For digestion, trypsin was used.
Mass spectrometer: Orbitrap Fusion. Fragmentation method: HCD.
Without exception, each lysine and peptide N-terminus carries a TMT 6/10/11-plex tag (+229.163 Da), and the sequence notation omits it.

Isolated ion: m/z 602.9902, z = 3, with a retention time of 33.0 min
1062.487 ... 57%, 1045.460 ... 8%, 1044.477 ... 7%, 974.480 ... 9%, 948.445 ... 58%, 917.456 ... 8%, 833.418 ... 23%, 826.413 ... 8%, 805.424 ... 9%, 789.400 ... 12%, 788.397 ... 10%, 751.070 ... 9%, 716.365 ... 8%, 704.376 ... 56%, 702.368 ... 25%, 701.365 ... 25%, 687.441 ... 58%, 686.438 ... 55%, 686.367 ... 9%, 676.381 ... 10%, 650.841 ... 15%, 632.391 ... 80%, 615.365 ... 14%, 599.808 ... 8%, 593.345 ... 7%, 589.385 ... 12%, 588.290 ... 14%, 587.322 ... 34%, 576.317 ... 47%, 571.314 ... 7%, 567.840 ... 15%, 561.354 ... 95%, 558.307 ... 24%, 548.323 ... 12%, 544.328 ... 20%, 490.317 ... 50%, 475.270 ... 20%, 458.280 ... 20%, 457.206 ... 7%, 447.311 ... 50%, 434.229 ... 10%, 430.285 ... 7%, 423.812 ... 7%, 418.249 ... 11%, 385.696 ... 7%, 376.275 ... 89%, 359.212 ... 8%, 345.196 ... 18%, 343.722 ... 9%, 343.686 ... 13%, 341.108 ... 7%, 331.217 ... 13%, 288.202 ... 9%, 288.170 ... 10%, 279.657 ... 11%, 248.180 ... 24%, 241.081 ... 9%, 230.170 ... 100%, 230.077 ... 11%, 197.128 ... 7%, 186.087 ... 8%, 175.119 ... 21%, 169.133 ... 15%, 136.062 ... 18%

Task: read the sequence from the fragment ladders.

Precursor m/z 602.9902, charge 3+, neutral mass 1805.949 Da.

The y ladder begins at 19.018 (water plus a proton) and is read from the C-terminus:
y1 376.275: +357.257 = K(+229.16)
y2 447.311: +71.036 = A
y3 561.354: +114.043 = N
y4 632.391: +71.037 = A
MH+ - last y ion: 1174.57 = a gap (residues unknown)

b series from the N-terminal end, starting value H+ (1.007):
b1 331.217: +330.210 = T with the terminal +229.16
b2 418.249: +87.032 = S
b3 475.270: +57.021 = G
b4 576.317: +101.047 = T
b5 704.376: +128.059 = Q
b6 833.418: +129.042 = E
b7 948.445: +115.027 = D
b8 1062.487: +114.042 = N

Between the cleavages of b 1062.487 and y 632.391, by the precursor mass: 113.09 = L/I

The peptide assignment is TSGTQEDNLANAK, for which the calculated mass is 1805.953 Da. The ladders do not distinguish L from I.

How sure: firm, 99%
Peak identities: y1 at 376.275; y2 at 447.311; y3 at 561.354; y4 at 632.391; b1 at 331.217; b2 at 418.249; b3 at 475.270; b4 at 576.317; b5 at 704.376; b6 at 833.418; b7 at 948.445; b8 at 1062.487; y2-NH3 at 430.285; y3-NH3 at 544.328; y4-NH3 at 615.365; b4-H2O at 558.307; b5-H2O at 686.367; b8-H2O at 1044.477; b8-NH3 at 1045.460; a4 at 548.323; a5 at 676.381; a6 at 805.424; internal-AN at 186.087; internal-DN at 230.077; cleaved tag at 230.170